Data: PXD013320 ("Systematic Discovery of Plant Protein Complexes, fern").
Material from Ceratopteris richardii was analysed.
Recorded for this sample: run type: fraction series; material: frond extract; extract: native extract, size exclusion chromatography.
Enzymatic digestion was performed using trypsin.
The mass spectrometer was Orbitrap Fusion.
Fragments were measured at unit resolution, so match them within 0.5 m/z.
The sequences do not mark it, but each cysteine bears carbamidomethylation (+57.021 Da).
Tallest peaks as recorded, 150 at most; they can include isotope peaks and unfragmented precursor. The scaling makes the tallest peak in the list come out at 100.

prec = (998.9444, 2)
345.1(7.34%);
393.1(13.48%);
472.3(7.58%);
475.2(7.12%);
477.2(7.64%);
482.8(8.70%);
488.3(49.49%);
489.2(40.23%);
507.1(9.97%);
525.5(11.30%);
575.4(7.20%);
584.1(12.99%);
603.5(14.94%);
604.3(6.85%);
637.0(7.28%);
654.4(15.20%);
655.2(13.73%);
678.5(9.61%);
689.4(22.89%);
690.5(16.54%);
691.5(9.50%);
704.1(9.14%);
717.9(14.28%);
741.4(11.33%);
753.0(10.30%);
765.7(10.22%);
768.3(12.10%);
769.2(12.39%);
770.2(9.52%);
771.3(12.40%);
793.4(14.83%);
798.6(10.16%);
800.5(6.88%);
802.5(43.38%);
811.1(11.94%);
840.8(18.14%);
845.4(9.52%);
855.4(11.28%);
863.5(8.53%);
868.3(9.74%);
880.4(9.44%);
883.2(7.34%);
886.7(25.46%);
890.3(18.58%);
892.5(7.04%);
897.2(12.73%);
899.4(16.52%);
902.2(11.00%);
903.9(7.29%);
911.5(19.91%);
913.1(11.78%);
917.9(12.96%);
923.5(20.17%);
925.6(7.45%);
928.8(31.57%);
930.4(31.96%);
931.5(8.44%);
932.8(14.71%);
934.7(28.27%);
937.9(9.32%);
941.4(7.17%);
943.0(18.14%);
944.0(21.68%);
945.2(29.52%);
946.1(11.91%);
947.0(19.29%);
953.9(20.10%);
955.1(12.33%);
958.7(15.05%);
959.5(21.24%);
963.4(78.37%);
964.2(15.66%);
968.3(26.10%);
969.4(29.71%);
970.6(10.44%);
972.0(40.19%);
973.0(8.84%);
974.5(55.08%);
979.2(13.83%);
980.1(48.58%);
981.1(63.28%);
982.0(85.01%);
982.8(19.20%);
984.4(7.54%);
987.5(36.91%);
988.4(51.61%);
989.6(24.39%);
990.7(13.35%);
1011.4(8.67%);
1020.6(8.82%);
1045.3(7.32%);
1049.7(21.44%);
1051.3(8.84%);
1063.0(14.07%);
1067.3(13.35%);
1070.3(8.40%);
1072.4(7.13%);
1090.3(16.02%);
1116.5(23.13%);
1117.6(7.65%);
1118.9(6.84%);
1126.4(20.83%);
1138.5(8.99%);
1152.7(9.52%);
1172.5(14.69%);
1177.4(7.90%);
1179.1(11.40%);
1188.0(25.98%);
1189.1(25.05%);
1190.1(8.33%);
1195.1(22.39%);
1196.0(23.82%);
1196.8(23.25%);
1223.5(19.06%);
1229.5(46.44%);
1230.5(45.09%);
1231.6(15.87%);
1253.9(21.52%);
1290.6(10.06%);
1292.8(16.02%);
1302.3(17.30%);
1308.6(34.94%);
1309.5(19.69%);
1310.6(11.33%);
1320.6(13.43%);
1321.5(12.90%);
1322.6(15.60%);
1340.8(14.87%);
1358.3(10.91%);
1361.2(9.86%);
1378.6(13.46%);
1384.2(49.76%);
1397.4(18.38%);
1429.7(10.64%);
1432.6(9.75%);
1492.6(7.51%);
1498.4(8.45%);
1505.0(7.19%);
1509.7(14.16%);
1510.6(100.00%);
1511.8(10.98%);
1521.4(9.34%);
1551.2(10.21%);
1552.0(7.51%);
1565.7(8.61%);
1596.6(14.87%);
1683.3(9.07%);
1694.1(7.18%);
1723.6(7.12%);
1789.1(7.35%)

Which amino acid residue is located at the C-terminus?
That is lysine (K).

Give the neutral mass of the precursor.
Computed: 1995.874 Da. Method: (m/z − 1.00728) × 2.

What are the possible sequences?
AFSDM(ox)AELEGGAISNPDEK
Match confidence: 0.99
Other contenders: none in contention

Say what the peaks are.
963.4 [y18++]; 488.3 [y4+]; 1229.5 [y12+]; 1230.5 [y12+ M+1]; 802.5 [y7+]; 987.5 [y10+]; 1308.6 [b13+]; 930.4 [y9+]; 1116.5 [y11+]; 689.4 [y6+]; 1309.5 [b13+ M+1]; 1509.7 [b15+]; 393.1 [a4+]; 1067.3 [b10+]; 768.3 [b7+]; 855.4 [y8-H2O+]; 1429.7 [y14+]; 1290.6 [b13-H2O+]; 931.5 [y9+ M+1]; 1177.4 [b12-H2O+]; 1117.6 [y11+ M+1]; 1492.6 [b15-NH3+]

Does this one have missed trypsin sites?
No, none.

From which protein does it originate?
Glucose-6-phosphate isomerase (KP509_11G085000, A0A8T2TXF1), residues 164 to 182 (other genes whose proteins hold it: 1).

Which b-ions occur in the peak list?
b7, b10, b13 and b15.